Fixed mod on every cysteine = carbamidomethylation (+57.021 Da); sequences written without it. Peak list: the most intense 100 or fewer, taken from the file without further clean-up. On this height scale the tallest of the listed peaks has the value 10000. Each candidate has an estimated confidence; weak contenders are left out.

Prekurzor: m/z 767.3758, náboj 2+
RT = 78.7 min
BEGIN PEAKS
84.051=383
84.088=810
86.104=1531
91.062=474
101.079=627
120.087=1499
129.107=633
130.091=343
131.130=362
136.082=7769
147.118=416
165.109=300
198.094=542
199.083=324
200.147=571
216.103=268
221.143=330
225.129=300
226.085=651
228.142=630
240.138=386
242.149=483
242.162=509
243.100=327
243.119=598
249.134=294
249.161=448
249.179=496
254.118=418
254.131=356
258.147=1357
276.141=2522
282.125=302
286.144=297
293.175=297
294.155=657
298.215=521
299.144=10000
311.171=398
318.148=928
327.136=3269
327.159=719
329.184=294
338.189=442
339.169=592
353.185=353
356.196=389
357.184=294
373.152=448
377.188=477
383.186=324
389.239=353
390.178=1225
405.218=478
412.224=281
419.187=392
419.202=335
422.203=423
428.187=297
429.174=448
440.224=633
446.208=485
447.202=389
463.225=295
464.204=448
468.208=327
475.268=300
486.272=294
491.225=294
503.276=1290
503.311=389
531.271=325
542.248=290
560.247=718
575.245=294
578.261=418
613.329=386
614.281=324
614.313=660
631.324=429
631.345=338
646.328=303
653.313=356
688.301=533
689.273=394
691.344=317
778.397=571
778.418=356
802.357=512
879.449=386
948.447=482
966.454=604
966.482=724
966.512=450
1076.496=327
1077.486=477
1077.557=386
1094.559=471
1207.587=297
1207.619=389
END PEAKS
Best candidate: YYLQSTFQNIEK [0.99]
Molecular formula: C71H104N16O22
Monoisotopic mass: 1532.7511 Da
Explained intensity: 40%
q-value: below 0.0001
Neutral mass: 1532.737 Da
Order not fixed by the main ion series: I10-E11
Fragment matches: y1-NH3 = 130.091; y1 = 147.118; y2-H2O = 258.147; a2 = 299.144; int. LQS-H2O = 311.171; b2 = 327.136; int. LQS = 329.184; int. NIE-H2O = 339.169; int. QNI = 356.196; int. NIE = 357.184; int. TFQ = 377.188; y3 = 389.239; int. FQN = 390.178; int. YLQ = 405.218; a3 = 412.224; b3-H2O = 422.203; b3 = 440.224; y4-NH3 = 486.272; int. TFQN = 491.225; y4 = 503.276; y5-H2O = 613.329; y5-NH3 = 614.313; y5 = 631.345; y6 = 778.418; y7 = 879.449; y8-H2O = 948.447; y8 = 966.482; y9-H2O = 1076.496; y9-NH3 = 1077.486; y9 = 1094.559; y10 = 1207.619

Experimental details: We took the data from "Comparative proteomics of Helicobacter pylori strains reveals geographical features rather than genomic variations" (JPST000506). The proteins underwent trypsin digestion.